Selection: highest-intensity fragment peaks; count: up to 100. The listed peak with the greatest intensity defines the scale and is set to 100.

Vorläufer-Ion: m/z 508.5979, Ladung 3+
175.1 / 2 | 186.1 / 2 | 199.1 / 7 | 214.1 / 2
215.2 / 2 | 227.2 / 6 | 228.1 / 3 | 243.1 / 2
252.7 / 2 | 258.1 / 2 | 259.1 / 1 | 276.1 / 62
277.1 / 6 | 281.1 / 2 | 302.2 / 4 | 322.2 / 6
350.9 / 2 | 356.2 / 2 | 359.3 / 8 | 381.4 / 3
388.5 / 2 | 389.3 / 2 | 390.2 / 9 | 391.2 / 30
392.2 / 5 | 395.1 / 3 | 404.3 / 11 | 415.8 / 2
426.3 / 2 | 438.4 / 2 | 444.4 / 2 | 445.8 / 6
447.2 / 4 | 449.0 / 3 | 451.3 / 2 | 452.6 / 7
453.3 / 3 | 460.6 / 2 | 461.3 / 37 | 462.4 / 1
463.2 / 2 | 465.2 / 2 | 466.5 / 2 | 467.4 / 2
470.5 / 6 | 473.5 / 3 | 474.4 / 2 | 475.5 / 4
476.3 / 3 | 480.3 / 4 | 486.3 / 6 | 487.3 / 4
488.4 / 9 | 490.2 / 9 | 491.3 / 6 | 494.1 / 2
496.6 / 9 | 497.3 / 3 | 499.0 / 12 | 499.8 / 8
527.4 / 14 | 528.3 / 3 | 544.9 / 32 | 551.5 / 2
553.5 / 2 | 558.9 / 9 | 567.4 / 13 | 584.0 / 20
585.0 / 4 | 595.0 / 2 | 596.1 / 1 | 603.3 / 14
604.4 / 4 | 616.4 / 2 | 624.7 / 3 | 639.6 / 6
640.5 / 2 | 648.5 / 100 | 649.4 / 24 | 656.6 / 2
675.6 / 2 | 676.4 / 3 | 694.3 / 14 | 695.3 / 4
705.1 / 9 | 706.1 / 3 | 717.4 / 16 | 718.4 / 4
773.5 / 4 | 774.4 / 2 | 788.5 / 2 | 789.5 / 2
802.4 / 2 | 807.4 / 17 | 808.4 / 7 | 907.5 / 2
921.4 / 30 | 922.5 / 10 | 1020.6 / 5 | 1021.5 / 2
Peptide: DGAHVDVLNVIDTR 99%
Mods: none; Theoretical neutral mass: 1522.7740 Da; Share of listed intensity explained: 41%; Bonds covered: 9 of 13; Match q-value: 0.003; Neutral mass: 1522.772 Da
Matched peaks: y2 = 276.1; b9^2 = 461.3; y3 = 391.2; b9 = 921.4; b8 = 807.4; y6 = 717.4; y5 = 603.3; b7 = 694.3; b11^2 = 567.4; b8^2 = 404.3; b9 M+1 = 922.5; y13^2 = 705.1; y6^2 = 359.3; b8 M+1 = 808.4; b10 = 1020.6; y3 M+1 = 392.2; b7 M+1 = 695.3; y5 M+1 = 604.4; b5 = 480.3; y6 M+1 = 718.4; b12^2 = 624.7; b10 M+1 = 1021.5; y1 = 175.1

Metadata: For digestion, trypsin was used. Instrument used: LTQ Orbitrap Velos. Fragmentation used: CID. Low-resolution MS/MS; allow 0.5 m/z on fragment masses.